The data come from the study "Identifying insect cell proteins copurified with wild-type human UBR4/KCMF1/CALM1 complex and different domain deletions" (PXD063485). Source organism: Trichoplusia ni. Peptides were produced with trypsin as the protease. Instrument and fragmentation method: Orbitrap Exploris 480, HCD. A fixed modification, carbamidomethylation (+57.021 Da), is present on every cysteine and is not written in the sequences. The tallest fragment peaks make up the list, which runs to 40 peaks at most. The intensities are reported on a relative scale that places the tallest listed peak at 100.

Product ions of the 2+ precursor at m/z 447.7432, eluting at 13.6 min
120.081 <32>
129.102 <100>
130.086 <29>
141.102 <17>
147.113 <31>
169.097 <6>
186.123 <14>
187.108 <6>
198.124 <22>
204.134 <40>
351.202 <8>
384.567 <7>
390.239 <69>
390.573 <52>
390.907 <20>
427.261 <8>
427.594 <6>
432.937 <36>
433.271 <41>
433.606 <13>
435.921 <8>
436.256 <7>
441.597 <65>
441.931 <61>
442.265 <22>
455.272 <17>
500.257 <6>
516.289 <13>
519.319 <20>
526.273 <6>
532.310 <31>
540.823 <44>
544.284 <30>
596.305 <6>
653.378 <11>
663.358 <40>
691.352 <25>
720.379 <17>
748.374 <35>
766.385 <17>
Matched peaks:
- 147.113: y1
- 204.134: y2
- 351.202: y3
- 596.305: y6
- 544.284: b6
- 691.352: b7
- 748.374: b8
- 129.102: y1-H2O
- 130.086: y1-NH3
- 186.123: y2-H2O
- 187.108: y2-NH3
- 526.273: b6-H2O
- 516.289: a6
- 663.358: a7
- 720.379: a8
- 120.081: immonium F
Possible peptides: {"AARSGTFGK": "high"}
Modifications: none; Theoretical neutral mass: 893.4719 Da; Precursor mass error: -0.1 ppm; Share of listed intensity explained: 42%; Bond coverage: 4 of 8; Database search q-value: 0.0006; Species: Trichoplusia ni; Observed mass: 893.472 Da